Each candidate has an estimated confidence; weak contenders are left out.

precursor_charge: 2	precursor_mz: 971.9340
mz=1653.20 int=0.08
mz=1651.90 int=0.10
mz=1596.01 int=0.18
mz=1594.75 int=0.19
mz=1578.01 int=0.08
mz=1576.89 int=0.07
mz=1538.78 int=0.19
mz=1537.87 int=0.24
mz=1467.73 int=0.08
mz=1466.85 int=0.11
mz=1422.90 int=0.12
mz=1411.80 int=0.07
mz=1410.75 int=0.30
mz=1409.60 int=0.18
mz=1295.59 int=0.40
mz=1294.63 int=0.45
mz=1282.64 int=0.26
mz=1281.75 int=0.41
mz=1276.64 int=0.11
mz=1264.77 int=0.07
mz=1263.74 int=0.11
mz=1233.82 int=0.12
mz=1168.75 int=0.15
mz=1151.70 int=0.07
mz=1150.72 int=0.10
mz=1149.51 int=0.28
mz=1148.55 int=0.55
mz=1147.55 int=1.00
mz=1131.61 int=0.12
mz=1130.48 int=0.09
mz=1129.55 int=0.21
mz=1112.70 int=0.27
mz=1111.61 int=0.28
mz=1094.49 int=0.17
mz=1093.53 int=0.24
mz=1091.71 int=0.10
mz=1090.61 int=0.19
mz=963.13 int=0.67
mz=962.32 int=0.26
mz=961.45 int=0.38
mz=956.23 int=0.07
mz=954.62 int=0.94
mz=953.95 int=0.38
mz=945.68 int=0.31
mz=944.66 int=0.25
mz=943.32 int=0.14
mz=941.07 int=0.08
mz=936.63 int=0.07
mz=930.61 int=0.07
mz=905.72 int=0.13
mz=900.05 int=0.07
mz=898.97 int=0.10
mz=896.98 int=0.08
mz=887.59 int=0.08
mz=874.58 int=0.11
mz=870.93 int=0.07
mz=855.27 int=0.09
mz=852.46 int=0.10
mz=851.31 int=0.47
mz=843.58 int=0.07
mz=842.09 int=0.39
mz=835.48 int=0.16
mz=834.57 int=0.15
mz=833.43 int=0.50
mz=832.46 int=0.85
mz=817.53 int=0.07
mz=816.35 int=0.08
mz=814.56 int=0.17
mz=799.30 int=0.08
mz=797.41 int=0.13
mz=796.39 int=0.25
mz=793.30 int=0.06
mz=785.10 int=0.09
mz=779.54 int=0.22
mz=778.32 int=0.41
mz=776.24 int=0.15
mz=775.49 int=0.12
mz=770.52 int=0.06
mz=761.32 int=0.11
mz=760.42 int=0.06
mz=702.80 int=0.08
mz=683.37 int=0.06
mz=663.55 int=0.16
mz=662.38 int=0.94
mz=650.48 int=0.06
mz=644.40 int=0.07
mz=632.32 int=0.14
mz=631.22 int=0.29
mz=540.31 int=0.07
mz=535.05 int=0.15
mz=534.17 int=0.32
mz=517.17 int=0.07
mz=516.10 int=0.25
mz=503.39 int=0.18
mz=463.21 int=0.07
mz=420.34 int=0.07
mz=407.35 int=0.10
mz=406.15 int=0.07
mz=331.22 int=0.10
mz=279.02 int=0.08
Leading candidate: EIYDQFGEEGLKGGAGGTD
Estimated probability: 99%
Error: -3.0 ppm
Protein: DnaJ homolog subfamily B member 4 (DNAJB4, Q9UDY4)
Position in protein: 62-80
Neutral mass: 1941.853 Da
Cleavage: one end was not made by the enzyme
Order not shown by the fragments: E1-I2, D4-Q5, G17-D19
Matched peaks:
- y_5+, 420.34
- y_7+, 534.17
- y_8+, 662.38
- y_9+, 775.49
- y_10+, 832.46
- y_11+, 961.45
- y_12+, 1090.61
- y_13+, 1147.55
- y_14+, 1294.63
- y_17++, 851.31
- b_3+, 406.15
- b_6+, 796.39
- b_9+, 1111.61
- b_12+, 1409.60
- b_13+, 1466.85
- b_15+, 1594.75
- b_16+, 1651.90
- y_4-H2O+, 331.22
- y_8-H2O+, 644.40
- y_13-H2O+, 1129.55
- y_14-H2O+, 1276.64
- y_16-H2O++, 760.42
- y_17-H2O++, 842.09
- b_4-H2O+, 503.39
- b_5-H2O+, 631.22
- b_6-H2O+, 778.32
- b_7-H2O+, 835.48
- b_9-H2O+, 1093.53
- b_15-H2O+, 1576.89
- prec-H2O++, 963.13
- y_7+ 13C, 535.05
- y_8+ 13C, 663.55
- b_6+ 13C, 797.41
- y_10+ 13C, 833.43
- y_11+ 13C, 962.32
- y_12+ 13C, 1091.71
- y_13-H2O+ 13C, 1130.48
- y_13+ 13C, 1148.55
- y_14+ 13C, 1295.59
- b_13+ 13C, 1467.73
- b_15-H2O+ 13C, 1578.01

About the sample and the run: This sample is of Homo sapiens origin. Peptides were produced with trypsin as the protease. The fragmentation method was CID, and the measurements were made on LTQ Orbitrap Velos. Fragment m/z values are accurate only to about 0.5.